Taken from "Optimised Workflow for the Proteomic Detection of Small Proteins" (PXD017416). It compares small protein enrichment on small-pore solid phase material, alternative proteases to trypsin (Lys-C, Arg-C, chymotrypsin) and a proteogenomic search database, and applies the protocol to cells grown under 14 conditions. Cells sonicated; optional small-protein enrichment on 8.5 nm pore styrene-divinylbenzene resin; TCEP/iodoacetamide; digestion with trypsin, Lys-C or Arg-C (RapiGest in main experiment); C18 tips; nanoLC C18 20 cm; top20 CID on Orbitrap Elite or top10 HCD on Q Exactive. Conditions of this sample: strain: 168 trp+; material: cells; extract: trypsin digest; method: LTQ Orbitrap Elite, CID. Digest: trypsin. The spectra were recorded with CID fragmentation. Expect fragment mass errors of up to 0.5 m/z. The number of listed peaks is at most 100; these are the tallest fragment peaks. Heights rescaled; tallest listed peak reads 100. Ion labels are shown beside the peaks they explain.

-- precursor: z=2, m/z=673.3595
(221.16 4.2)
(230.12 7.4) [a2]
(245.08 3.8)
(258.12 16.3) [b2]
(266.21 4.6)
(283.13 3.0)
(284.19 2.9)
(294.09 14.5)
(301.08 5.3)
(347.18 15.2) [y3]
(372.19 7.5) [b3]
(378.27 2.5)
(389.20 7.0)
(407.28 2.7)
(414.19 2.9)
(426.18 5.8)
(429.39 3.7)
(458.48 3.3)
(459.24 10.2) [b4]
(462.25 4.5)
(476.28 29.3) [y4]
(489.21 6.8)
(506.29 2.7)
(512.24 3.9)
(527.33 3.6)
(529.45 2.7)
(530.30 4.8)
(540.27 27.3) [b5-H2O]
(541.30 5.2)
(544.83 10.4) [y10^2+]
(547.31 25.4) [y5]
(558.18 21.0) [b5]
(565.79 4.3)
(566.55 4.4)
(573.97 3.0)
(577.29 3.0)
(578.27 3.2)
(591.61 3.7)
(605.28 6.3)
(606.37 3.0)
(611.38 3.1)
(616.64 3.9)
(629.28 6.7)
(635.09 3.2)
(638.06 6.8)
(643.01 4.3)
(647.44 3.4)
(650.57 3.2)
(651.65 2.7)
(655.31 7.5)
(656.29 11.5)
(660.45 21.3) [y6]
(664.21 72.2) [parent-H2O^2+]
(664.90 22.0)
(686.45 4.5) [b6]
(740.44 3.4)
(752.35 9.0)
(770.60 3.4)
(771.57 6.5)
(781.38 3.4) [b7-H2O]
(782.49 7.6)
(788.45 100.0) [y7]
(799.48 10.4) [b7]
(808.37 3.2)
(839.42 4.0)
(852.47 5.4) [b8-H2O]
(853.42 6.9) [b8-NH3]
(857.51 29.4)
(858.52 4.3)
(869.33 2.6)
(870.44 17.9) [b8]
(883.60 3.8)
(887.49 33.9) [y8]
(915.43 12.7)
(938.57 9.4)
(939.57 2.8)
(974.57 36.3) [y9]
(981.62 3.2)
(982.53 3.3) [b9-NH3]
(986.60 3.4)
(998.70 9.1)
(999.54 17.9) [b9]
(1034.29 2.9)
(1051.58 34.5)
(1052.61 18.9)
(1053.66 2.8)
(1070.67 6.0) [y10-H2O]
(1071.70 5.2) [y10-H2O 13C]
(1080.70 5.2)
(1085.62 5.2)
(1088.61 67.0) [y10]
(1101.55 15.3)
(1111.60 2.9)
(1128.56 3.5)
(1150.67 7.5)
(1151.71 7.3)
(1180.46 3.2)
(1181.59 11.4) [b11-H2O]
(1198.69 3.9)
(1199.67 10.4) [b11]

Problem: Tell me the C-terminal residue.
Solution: The residue is lysine (K).

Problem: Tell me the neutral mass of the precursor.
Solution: 1344.704 Da [(m/z − 1.00728) × 2].

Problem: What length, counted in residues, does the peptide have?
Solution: 12 residues long.

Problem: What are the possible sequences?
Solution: {"AWNSVQIAESLK": 0.99}

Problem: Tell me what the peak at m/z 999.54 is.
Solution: m/z 999.54: b9, the first 9 residues (AWNSVQIAE), charge 1+.